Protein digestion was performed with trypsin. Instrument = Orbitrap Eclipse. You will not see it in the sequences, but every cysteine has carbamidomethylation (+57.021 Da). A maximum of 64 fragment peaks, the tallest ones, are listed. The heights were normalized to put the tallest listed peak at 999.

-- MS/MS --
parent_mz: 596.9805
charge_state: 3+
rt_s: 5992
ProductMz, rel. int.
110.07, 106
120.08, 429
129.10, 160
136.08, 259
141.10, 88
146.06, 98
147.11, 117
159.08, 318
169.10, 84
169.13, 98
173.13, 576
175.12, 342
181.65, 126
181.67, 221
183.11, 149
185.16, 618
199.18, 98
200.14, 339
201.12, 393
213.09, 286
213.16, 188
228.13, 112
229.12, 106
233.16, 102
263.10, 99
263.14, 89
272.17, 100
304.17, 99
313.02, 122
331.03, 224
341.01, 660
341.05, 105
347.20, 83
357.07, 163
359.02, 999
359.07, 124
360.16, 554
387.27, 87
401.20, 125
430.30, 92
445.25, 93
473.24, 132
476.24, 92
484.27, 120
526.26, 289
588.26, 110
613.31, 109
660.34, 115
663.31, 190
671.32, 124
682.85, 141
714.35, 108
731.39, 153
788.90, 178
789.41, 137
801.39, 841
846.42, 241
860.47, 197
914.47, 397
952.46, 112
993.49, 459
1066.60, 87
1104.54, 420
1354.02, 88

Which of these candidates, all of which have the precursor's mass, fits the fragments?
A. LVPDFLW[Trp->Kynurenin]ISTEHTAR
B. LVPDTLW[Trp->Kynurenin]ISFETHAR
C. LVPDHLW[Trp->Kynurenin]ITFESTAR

A
Counting the matched b and y ions gives 12 for A, 6 for B and 5 for C.

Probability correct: 90%
Matched peaks:
- y1, 175.12
- y3, 347.20
- y4, 484.27
- y5, 613.31
- y6, 714.35
- y7, 801.39
- y7++, 401.20
- y8, 914.47
- y9, 1104.54
- y11++, 682.85
- y13++, 788.90
- y13+++, 526.26
- b2, 213.16
- a2, 185.16
- PDF internal, 360.16
- PDFL internal, 473.24
- PDFLW[Trp->Kynurenin] internal, 663.31
- Imm-H, 110.07
- Imm-F, 120.08